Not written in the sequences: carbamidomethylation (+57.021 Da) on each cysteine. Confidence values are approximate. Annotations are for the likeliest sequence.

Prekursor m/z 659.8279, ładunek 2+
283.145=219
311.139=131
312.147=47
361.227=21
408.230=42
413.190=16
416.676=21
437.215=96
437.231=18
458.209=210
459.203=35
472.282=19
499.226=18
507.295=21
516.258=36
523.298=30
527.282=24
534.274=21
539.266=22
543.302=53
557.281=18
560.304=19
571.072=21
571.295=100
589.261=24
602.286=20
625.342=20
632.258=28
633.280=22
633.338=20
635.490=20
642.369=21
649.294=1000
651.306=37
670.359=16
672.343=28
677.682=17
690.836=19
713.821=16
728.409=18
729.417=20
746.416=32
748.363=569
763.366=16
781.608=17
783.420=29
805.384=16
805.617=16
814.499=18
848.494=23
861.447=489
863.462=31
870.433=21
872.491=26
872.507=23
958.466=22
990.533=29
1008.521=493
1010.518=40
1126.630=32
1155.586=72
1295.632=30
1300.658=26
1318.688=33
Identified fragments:
437.22  y3 +RFD
649.29  y5 +PD
748.36  y6 +V
861.45  y7 +I
1008.52  y8 +F
1155.59  y9 +F
311.14  b2 +YF
458.21  b3 +F
571.30  b4 +I
670.36  b5 +V
283.15  a2
642.37  a5
408.23  internal FFI
507.30  internal FFIV
516.26  internal PDRF
Top hit: YFFIVPDRFD
Match probability: 99%
Also possible: n/a
Mass error: +1.4 ppm
Share of listed intensity explained: 75%
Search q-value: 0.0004
Measured neutral mass: 1317.641 Da

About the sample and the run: Organism of origin: Chryseobacterium nematophagum. Conditions of this sample: material: culture supernatant (secreted proteins); time: overnight culture; extract: TCA precipitation. The proteins underwent trypsin digestion. Instrument of acquisition: timsTOF HT.